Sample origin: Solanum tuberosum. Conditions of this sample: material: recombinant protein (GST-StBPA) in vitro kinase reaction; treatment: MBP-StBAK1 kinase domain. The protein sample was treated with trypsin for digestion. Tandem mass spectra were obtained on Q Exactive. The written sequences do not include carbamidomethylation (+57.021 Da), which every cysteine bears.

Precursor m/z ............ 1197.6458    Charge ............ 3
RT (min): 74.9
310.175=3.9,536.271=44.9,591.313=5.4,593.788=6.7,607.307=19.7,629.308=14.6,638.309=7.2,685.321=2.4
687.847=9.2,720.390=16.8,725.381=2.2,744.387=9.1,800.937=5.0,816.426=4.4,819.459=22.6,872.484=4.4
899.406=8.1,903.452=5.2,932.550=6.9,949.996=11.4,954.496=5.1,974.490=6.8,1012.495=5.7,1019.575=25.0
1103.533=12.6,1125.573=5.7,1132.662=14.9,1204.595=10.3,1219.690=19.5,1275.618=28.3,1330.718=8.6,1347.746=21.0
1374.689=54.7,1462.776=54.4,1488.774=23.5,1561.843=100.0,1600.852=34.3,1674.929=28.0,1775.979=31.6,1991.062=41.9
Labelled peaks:
310.18 → y2
536.27 → y4
607.31 → y5
720.39 → y6
819.46 → y7
932.55 → y8
1019.58 → y9
1132.66 → y10
1219.69 → y11
1347.75 → y12
1462.78 → y13
1561.84 → y14
1674.93 → y15
1775.98 → y16
1991.06 → y19
591.31 → b5
816.43 → b7
903.45 → b8
974.49 → b9
1103.53 → b10
1275.62 → b12
638.31 → b12^2+
1374.69 → b13
687.85 → b13^2+
744.39 → b14^2+
1600.85 → b15
800.94 → b15^2+
1330.72 → y12-17
593.79 → b11-18^2+
629.31 → b12-18^2+
950.00 → b19-18^2+
Top candidate: VTFKDPQSAETAVLLSGATIVDQSISIVLAPEYK 99%
Modifications: none
Chemical formula: C162H264N38O53
Monoisotopic mass: 3589.9131 Da
Error: +0.7 ppm
Matched intensity: 91%
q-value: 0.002
Specificity: one end was not made by the enzyme
Order taken from the database: V1-D5, P6-Q7, T11-A12, S16-A18, P31-E32, Y33-K34